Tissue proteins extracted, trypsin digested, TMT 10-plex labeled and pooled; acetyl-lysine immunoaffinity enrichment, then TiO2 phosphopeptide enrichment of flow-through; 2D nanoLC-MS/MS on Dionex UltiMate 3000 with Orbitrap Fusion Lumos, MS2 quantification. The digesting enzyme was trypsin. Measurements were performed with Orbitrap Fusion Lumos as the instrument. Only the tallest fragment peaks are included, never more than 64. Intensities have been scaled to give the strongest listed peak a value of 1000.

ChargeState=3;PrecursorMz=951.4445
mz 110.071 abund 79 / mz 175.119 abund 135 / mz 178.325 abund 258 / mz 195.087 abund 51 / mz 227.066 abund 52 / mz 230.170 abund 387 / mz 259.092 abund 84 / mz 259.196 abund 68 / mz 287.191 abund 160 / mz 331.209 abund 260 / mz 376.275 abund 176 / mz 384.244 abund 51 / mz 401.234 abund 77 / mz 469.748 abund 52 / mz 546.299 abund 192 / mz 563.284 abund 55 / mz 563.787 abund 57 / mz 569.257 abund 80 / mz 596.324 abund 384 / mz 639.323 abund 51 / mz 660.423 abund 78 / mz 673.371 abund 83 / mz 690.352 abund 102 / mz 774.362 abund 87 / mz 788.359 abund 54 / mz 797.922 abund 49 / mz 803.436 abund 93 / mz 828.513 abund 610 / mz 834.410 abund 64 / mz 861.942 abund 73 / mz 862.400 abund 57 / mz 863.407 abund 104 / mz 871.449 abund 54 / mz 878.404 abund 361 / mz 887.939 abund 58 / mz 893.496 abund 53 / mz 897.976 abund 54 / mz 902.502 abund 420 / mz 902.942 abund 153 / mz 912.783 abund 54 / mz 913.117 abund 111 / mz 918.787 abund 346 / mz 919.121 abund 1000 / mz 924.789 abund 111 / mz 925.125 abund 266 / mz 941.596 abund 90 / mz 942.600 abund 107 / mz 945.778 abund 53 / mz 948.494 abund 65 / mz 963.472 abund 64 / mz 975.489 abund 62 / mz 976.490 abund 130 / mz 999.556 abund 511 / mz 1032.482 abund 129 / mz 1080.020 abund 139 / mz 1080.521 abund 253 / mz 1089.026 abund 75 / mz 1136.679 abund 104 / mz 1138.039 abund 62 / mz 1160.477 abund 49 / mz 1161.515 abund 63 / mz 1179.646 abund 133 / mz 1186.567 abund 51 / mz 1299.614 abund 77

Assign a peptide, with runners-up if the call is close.
  (tmt)-GPPDFSSDEEREPT(ph)PVLGSGASVGR, 0.99

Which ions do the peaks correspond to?
175.119 -> y1; 230.170 -> cleaved tag; 259.092 -> int EE; 259.196 -> a1; 287.191 -> b1; 331.209 -> y3; 384.244 -> b2; 546.299 -> y6; 596.324 -> b4; 690.352 -> y8; 788.359 -> b12^2; 803.436 -> y9; 861.942 -> y17-98^2; 878.404 -> b14-98^2; 902.502 -> y10; 918.787 -> prec-98^3; 919.121 -> prec-98^3+i; 945.778 -> prec-17^3; 999.556 -> y11; 1032.482 -> b8; 1080.020 -> y21-98^2; 1080.521 -> y21-98^2+i; 1161.515 -> b9; 1179.646 -> y13-98